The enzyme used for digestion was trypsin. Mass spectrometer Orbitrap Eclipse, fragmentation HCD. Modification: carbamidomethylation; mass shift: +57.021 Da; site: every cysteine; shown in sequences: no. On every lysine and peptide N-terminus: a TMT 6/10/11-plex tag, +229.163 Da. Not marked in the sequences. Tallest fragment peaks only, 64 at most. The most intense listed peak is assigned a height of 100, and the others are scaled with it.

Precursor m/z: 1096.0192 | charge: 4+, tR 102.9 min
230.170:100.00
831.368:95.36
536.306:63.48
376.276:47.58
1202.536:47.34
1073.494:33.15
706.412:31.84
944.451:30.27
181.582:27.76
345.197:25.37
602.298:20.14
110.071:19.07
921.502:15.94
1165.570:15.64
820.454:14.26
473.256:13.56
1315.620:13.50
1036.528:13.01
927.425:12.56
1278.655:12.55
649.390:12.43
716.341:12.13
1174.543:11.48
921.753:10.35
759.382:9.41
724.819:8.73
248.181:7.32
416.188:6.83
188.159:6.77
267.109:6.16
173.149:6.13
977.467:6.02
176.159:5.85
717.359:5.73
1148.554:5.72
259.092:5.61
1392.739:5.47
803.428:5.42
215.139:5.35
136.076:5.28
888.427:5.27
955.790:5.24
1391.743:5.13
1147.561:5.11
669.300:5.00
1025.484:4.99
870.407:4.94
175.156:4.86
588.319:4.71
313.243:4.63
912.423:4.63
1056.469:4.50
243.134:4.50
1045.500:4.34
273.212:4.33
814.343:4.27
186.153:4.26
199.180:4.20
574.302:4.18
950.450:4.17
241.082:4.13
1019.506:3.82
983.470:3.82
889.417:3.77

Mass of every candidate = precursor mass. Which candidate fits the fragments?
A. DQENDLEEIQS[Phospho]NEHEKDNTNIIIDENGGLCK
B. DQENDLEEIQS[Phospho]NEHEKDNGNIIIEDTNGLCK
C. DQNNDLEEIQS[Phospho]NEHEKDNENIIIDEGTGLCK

Select B (DQENDLEEIQS[Phospho]NEHEKDNGNIIIEDTNGLCK). Ion types: b and y; matched: 13 for A, 19 for B and 6 for C.

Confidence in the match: 99%
Labelled peaks: {"tag ion": 230.170, "b5": 831.368, "y2": 536.306, "y1": 376.276, "b8": 1202.536, "b7": 1073.494, "y4": 706.412, "b6": 944.451, "b1": 345.197, "b3": 602.298, "immonium H": 110.071, "y6": 921.502, "y8": 1165.570, "y5": 820.454, "b2": 473.256, "b9": 1315.620, "y7": 1036.528, "b6-NH3": 927.425, "y9": 1278.655, "y3": 649.390, "b4": 716.341, "a8": 1174.543, "int. EH": 267.109, "y8-NH3": 1148.554, "int. EE": 259.092, "y10+i": 1392.739, "y5-NH3": 803.428, "int. LE-CO": 215.139, "y10": 1391.743, "y8-H2O": 1147.561, "b7-NH3": 1056.469, "int. LE": 243.134, "a7": 1045.500, "b5-NH3": 814.343, "a3": 574.302, "int. EE-H2O": 241.082, "y7-NH3": 1019.506}